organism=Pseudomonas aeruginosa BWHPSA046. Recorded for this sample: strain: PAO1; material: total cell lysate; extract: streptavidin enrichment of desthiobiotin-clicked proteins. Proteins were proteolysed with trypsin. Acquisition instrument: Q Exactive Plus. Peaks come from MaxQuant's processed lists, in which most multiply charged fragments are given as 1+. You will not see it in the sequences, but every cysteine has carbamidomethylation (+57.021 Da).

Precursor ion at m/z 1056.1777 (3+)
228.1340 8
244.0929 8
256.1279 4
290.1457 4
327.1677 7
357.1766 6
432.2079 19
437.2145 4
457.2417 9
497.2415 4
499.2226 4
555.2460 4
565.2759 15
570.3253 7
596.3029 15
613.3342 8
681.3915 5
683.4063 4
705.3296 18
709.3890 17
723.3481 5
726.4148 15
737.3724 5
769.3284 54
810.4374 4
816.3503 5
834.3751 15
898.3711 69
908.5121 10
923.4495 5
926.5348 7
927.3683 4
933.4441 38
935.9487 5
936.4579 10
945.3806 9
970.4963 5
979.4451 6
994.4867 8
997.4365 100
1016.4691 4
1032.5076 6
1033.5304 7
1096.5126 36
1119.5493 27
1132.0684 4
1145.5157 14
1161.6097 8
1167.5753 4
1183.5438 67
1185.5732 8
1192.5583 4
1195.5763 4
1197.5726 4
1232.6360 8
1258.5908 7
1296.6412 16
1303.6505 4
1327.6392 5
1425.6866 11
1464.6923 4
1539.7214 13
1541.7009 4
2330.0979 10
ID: VGK(+43.01)EGVITVEEGSGLENELSVVEGM(+15.99)QFDR
ID confidence: 85%
Also possible: other, probability 15%
Modified residues: carbamylation on K3 and oxidation on M25; Chemical formula: C133H216N36O51S; Cleavages seen: 15 of 28; From protein: Chaperonin GroEL (groEL, P30718); Residues whose order the peaks leave open: V1-E4, G5-V6, T8-V9, E10-E16, G24-M25, D28-R29
Peak annotations:
| m/z | ion |
|---|---|
| 244.0929 | internal-EN |
| 290.1457 | y_2 |
| 357.1766 | internal-LEN |
| 437.2145 | y_3 |
| 457.2417 | b_4 |
| 497.2415 | b_5-NH3 |
| 499.2226 | y_8 2+ |
| 565.2759 | y_4 |
| 596.3029 | b_6-NH3 |
| 613.3342 | b_6 |
| 705.3296 | y_6-CH4SO |
| 709.3890 | b_7-NH3 |
| 726.4148 | b_7 |
| 769.3284 | y_6 |
| 810.4374 | b_8-NH3 |
| 834.3751 | y_7-CH4SO |
| 898.3711 | y_7 |
| 908.5121 | b_9-H2O |
| 926.5348 | b_9 |
| 933.4441 | y_8-CH4SO |
| 935.9487 | b_18 2+ |
| 936.4579 | b_18 2+ iso1 |
| 979.4451 | y_8-H2O |
| 997.4365 | y_8 |
| 1032.5076 | y_9-CH4SO |
| 1096.5126 | y_9 |
| 1119.5493 | y_10-CH4SO |
| 1167.5753 | b_11-NH3 |
| 1183.5438 | y_10 |
| 1232.6360 | y_11-CH4SO |
| 1296.6412 | y_11 |
| 1425.6866 | y_12 |
| 1539.7214 | y_13 |